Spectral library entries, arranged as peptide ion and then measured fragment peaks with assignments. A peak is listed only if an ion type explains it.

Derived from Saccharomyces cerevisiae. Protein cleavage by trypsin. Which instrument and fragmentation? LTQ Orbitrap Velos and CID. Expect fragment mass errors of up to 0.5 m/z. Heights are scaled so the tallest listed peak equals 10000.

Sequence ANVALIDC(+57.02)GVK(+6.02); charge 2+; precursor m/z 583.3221
  186.09, Intensität 1870 "b2"
  257.28, Intensität 506 "a3"
  285.25, Intensität 2791 "b3"
  309.39, Intensität 679 "y3"
  339.28, Intensität 1514 "b4-NH3"
  356.31, Intensität 1812 "b4"
  432.40, Intensität 997 "y8-H2O++"
  452.32, Intensität 4219 "b5-NH3 or y4-NH3"
  469.35, Intensität 4446 "y4 or b5"
  697.47, Intensität 10000 "y6"
  698.44, Intensität 624 "y6 isotope"
  810.59, Intensität 5312 "y7"
  811.69, Intensität 646 "y7 isotope"
  881.62, Intensität 4851 "y8"
  882.66, Intensität 412 "y8 isotope"
  980.69, Intensität 1001 "y9"
  1013.64, Intensität 1979 "b10"
  1014.61, Intensität 341 "b10 isotope"
Chance of being right: 99%

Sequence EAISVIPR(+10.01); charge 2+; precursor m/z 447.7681
  183.16, Intensität 426 "b2-H2O"
  185.12, Intensität 281 "y1"
  201.08, Intensität 1122 "b2"
  282.24, Intensität 6191 "y2"
  291.26, Intensität 301 "y5++"
  296.23, Intensität 1544 "b3-H2O"
  314.31, Intensität 749 "b3"
  347.79, Intensität 1327 "y6++"
  383.30, Intensität 1113 "y7++ or b4-H2O"
  395.35, Intensität 10000 "y3"
  401.27, Intensität 442 "b4"
  482.32, Intensität 2561 "b5-H2O"
  494.36, Intensität 1793 "y4"
  581.41, Intensität 4434 "y5"
  595.34, Intensität 3352 "b6-H2O"
  613.39, Intensität 731 "b6"
  694.56, Intensität 875 "y6"
Chance of being right: 99%

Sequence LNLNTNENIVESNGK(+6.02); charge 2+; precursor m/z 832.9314
  411.30, Intensität 3904 "y4"
  455.47, Intensität 1125 "b4"
  522.32, Intensität 1602 "y5-H2O"
  523.35, Intensität 2478 "y5-NH3"
  538.38, Intensität 1284 "b5-H2O"
  539.40, Intensität 1572 "b5-NH3"
  540.29, Intensität 6685 "y5"
  556.37, Intensität 1157 "b5"
  639.44, Intensität 10000 "y6"
  652.46, Intensität 1371 "b6-H2O"
  719.70, Intensität 1819 "y13++"
  752.49, Intensität 2522 "y7"
  866.56, Intensität 3423 "y8"
  913.66, Intensität 1100 "b8"
  995.63, Intensität 3206 "y9"
  1026.68, Intensität 1742 "b9"
  1091.65, Intensität 2314 "y10-H2O"
  1108.73, Intensität 1265 "b10-NH3"
  1109.63, Intensität 3745 "y10"
  1210.75, Intensität 3140 "y11"
  1254.83, Intensität 1166 "b11"
  1324.70, Intensität 2957 "y12"
  1325.76, Intensität 3022 "y12 isotope"
Chance of being right: 99%

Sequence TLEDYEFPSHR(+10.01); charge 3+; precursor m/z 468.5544
  187.10, Intensität 2876 "a2"
  215.16, Intensität 989 "b2"
  322.34, Intensität 215 "y2"
  327.38, Intensität 373 "y5++"
  409.27, Intensität 432 "y3"
  473.25, Intensität 271 "y7++"
  506.29, Intensität 1444 "y4"
  507.33, Intensität 188 "y4 isotope"
  530.86, Intensität 1007 "y8++"
  586.38, Intensität 2622 "y9-H2O++"
  595.40, Intensität 10000 "y9++"
  652.11, Intensität 841 "y10++"
  653.44, Intensität 363 "y5"
  751.46, Intensität 391 "b6"
  752.47, Intensität 127 "b6 isotope"
Chance of being right: 99%